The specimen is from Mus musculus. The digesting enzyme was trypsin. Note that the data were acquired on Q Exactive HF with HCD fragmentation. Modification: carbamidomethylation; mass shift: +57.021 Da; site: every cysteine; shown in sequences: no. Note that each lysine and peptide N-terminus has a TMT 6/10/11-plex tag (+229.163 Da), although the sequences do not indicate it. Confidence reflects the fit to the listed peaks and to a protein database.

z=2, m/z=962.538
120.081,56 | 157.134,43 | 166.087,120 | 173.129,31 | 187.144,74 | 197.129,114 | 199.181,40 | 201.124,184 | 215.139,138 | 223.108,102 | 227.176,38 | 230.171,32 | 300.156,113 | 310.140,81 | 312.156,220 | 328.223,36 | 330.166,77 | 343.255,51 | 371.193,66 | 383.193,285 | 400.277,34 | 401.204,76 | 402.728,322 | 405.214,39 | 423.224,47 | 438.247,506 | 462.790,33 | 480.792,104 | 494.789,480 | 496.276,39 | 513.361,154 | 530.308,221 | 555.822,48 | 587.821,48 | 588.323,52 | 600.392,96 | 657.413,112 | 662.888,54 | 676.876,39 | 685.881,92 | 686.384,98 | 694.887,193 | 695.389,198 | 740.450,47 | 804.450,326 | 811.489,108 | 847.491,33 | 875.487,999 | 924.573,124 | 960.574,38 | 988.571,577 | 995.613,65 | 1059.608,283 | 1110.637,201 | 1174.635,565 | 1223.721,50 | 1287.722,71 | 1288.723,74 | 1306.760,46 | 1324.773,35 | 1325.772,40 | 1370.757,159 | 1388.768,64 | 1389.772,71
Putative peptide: LGLSGM[+15.9949]AIADITLLSGF - secure, 99%
Modified residues: oxidation on M6
Elemental formula: C84[13C]4H147N18[15N]O26S
Monoisotopic mass: 1923.0590 Da
Intensity explained: 68%
Observed mass: 1923.061 Da
Fragment annotation: 120.081 -> imm. F, 166.087 -> y1, 173.129 -> internal LS-CO, 187.144 -> internal IT-CO, 197.129 -> internal IT-H2O, 199.181 -> internal LL-CO, 201.124 -> internal LS, 215.139 -> internal IT, 223.108 -> y2, 227.176 -> internal LL, 230.171 -> cleaved tag, 300.156 -> internal IAD, 310.140 -> y3, 312.156 -> internal DIT-H2O, 328.223 -> internal ITL, 330.166 -> internal DIT, 343.255 -> b1, 371.193 -> internal AIAD, 400.277 -> b2, 401.204 -> internal ADIT, 405.214 -> y4-H2O, 423.224 -> y4, 513.361 -> b3, 600.392 -> b4, 657.413 -> b5, 740.450 -> b6-CH4SO, 804.450 -> b6, 811.489 -> b7-CH4SO, 847.491 -> a7, 875.487 -> b7, 924.573 -> b8-CH4SO, 960.574 -> a8, 988.571 -> b8, 995.613 -> b9-CH4SO, 1059.608 -> b9, 1110.637 -> b10-CH4SO, 1174.635 -> b10, 1223.721 -> b11-CH4SO, 1287.722 -> b11, 1288.723 -> b11+i, 1324.773 -> b12-CH4SO, 1325.772 -> b12-CH4SO+i, 1370.757 -> b12-H2O, 1388.768 -> b12, 1389.772 -> b12+i